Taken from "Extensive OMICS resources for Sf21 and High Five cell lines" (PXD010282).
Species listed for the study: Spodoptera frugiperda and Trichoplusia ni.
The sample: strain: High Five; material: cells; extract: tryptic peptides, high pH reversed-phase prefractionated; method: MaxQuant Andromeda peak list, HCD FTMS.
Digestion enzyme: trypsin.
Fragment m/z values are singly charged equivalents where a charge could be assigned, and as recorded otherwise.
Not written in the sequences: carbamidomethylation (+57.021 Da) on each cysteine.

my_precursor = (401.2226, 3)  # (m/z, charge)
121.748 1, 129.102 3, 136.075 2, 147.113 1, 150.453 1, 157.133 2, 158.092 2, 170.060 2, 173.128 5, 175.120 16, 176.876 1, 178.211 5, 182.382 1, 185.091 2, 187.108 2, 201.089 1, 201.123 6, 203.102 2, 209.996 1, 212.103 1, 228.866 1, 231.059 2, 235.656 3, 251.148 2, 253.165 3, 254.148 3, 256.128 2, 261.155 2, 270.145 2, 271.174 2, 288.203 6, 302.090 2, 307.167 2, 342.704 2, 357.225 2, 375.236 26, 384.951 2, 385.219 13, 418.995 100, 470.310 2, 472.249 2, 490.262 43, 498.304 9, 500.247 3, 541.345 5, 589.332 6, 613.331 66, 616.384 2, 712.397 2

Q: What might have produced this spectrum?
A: IRDLDVDSIR, 0.99

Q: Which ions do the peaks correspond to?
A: y1-NH3 (158.092), int. SI-CO (173.128), y1 (175.120), int. SI (201.123), b2-NH3 (253.165), y2-NH3 (271.174), y2 (288.203), b5^2+ (307.167), a3 (357.225), y3 (375.236), b3 (385.219), a4 (470.310), y4-H2O (472.249), y4 (490.262), b4 (498.304), int. RDLD (500.247), y5 (589.332), b5 (613.331), b6 (712.397)

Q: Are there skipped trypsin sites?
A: 1, C-terminal to R2.

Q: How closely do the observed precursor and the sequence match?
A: Against the calculated m/z of 401.2227, the error is -0.2 ppm.